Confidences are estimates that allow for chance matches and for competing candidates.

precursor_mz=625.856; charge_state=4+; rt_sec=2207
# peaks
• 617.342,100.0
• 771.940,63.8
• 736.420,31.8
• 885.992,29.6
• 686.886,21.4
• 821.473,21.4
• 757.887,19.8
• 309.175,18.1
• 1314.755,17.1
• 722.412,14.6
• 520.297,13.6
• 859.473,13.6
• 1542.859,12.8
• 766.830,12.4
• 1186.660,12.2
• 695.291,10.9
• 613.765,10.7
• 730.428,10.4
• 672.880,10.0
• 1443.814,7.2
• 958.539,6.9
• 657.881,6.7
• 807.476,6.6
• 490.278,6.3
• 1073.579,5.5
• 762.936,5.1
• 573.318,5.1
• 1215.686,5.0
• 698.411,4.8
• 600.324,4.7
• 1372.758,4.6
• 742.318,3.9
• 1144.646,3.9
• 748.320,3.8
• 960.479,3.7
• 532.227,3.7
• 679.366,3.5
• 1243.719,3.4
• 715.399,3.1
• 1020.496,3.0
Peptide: VEVEKIIGRGSGFVAVEIPFTPR (90%)
Share of listed intensity explained: 63%
Bonds covered: 7 of 22
Order not shown by the fragments: V1-I6, I7-F13, P19-R23
Peak labels: 617.342 y5 | 309.175 y5^2 | 730.428 y6 | 859.473 y7 | 958.539 y8 | 698.411 b6 | 1372.758 b13 | 686.886 b13^2 | 736.420 b14^2 | 1542.859 b15 | 771.940 b15^2 | 821.473 b16^2 | 885.992 b17^2 | 762.936 b15-18^2

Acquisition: The sample analysed here came from Arabidopsis thaliana. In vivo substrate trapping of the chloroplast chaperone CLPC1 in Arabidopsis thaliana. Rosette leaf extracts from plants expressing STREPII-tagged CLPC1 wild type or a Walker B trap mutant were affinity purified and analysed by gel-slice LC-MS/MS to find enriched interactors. Strep-Tactin XT affinity purification, SDS-PAGE, 6 gel slices per lane, in-gel trypsin digestion, nanoLC C18 100 min gradient, Q Exactive data-dependent MS/MS. Conditions of this sample: material: rosette leaf, StrepTactin affinity eluate. Proteins were proteolysed with trypsin. Mass spectrometer: Q Exactive.